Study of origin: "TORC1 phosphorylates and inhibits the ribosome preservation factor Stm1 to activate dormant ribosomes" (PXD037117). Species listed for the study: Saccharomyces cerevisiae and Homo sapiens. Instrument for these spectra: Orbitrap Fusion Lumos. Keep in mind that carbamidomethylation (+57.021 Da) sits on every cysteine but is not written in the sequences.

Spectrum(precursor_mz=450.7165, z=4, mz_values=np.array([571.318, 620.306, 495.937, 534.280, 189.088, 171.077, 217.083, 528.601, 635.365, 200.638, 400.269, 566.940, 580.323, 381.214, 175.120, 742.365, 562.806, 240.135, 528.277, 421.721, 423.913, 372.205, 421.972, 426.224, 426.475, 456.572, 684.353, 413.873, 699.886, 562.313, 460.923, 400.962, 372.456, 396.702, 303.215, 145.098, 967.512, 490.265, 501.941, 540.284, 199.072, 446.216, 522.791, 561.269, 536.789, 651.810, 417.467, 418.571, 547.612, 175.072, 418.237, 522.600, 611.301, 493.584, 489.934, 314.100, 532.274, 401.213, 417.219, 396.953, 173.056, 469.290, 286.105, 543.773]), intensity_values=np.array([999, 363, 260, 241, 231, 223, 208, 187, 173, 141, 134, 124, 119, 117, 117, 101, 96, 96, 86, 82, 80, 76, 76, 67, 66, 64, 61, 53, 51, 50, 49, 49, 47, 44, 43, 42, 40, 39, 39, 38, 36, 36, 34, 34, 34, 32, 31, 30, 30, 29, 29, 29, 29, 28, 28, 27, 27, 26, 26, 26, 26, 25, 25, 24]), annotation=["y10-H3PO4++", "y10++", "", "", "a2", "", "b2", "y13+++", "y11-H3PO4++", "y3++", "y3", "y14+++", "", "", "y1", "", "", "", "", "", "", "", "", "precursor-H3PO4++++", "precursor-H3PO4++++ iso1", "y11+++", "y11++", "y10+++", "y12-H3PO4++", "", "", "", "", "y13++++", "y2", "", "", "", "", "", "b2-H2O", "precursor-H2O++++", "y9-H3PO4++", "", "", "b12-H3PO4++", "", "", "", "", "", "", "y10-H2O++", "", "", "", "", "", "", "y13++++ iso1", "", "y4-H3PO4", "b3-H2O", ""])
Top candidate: TDSEKPFRGSQS[Phospho]PKR
P(correct): 0.95
Could also be: TDSEKPFRGS[Phospho]QSPKR, probability 0.05
Modifications: phosphorylation on S12 | Chemical formula: C72H119N24O28P | Cleavages seen: 7 of 14